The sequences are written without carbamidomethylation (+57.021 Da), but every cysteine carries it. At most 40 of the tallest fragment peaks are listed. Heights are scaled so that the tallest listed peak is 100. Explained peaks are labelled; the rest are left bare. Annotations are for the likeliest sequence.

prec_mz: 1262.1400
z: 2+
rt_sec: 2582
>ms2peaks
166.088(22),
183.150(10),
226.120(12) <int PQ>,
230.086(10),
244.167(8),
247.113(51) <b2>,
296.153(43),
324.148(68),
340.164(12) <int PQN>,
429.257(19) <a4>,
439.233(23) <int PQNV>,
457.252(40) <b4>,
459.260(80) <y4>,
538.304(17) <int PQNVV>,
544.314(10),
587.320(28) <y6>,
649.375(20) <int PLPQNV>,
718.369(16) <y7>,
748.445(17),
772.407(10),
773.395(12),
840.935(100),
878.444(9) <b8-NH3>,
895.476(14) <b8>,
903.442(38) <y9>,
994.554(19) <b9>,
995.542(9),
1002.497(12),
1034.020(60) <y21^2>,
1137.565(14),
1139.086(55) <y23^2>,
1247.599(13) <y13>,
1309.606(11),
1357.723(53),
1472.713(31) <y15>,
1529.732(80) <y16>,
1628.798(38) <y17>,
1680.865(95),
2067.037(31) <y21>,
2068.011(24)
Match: VM[+15.9949]PLPQNVVGPQGGMVGQMGAPQSK
Chance of being right: 90%
Not ruled out: nothing close
Modifications: oxidation on M2 | Explained intensity: 57% | From protein: Stromal membrane-associated protein 1 (SMAP1, Q8IYB5) | Protein positions: 384-408 | Organism: Homo sapiens | Observed mass: 2522.265 Da

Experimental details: The sample comes from Homo sapiens. Fragmentation mode: HCD.